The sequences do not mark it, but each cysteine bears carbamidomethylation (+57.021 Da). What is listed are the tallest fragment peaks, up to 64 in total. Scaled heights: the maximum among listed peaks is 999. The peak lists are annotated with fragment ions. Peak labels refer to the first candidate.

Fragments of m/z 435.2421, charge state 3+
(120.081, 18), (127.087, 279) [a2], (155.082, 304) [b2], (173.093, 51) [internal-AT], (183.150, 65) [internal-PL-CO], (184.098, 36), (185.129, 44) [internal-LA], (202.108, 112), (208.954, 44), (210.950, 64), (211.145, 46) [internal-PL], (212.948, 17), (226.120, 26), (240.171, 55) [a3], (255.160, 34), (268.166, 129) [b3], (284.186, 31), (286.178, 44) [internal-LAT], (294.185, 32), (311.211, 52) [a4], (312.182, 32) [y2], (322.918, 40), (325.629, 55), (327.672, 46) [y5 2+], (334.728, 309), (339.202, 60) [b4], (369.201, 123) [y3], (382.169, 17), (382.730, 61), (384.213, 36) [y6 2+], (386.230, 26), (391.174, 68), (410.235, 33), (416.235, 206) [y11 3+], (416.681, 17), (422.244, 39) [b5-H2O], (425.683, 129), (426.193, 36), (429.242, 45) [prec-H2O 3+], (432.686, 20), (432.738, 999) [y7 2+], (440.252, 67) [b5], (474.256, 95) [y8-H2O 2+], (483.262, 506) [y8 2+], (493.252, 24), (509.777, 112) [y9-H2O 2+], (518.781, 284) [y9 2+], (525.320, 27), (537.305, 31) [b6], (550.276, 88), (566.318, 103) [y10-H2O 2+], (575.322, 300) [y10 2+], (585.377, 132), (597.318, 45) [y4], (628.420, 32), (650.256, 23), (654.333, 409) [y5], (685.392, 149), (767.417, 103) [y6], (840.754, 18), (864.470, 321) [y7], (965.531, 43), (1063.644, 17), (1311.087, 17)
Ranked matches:
  GPLATPIGK(succ)GHR: 99%
Modified residues: succinylation on K9
Chemical formula: C57H94N18O17
Monoisotopic mass: 1302.7044 Da
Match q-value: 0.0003
Observed mass: 1302.704 Da

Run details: The sample originates from Saccharomyces cerevisiae. Experimental condition: material: mitochondria (mitoplasts); genotype: wild type; extract: anti-succinyllysine enrichment. The digesting enzyme was trypsin. Peptides were fragmented with HCD and the spectra were recorded on LTQ Orbitrap Elite.